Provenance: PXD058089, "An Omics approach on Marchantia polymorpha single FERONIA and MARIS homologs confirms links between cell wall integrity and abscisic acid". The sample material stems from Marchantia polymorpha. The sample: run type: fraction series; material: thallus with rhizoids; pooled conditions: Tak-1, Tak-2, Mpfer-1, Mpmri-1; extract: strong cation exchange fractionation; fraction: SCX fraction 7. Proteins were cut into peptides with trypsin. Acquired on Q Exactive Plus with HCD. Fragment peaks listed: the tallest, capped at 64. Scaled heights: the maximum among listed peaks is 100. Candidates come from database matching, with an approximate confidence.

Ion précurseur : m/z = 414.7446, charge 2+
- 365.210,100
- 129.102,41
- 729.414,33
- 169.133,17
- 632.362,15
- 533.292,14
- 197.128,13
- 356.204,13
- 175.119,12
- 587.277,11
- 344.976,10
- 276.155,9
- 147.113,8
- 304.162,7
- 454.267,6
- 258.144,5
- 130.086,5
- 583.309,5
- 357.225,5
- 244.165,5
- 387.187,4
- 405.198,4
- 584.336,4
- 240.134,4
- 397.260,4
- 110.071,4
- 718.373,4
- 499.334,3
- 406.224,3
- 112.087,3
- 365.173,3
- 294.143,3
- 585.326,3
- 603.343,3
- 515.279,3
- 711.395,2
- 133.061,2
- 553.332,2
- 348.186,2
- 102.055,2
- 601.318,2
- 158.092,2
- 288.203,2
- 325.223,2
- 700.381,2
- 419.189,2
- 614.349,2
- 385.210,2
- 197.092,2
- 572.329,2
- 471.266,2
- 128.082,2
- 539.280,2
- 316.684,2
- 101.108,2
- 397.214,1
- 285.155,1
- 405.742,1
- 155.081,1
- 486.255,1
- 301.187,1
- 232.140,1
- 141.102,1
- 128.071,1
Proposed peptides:
1) VPVKEEK, probability 0.99
Modifications: none
Elemental formula: C37H65N9O12
Theoretical neutral mass: 827.4753 Da
Error: -0.7 ppm
Explained intensity: 71%
Protein match: Uncharacterized protein (AXG93_2018s1200, A0A176WE89)
Location: 395-401
Residues whose order the peaks leave open: none
Peak labels:
m/z 101.108: imm(K)
m/z 102.055: imm(E)
m/z 129.102: y1-18
m/z 130.086: y1-17
m/z 147.113: y1
m/z 169.133: a2
m/z 197.128: b2
m/z 258.144: y2-18
m/z 276.155: y2
m/z 316.684: y5^2
m/z 325.223: int PVK
m/z 356.204: y6-18^2
m/z 365.210: y6^2
m/z 387.187: y3-18
m/z 405.198: y3
m/z 405.742: precursor-18^2
m/z 454.267: int PVKE
m/z 486.255: int VKEE
m/z 515.279: y4-18
m/z 533.292: y4
m/z 553.332: b5
m/z 583.309: int PVKEE
m/z 614.349: y5-18
m/z 632.362: y5
m/z 729.414: y6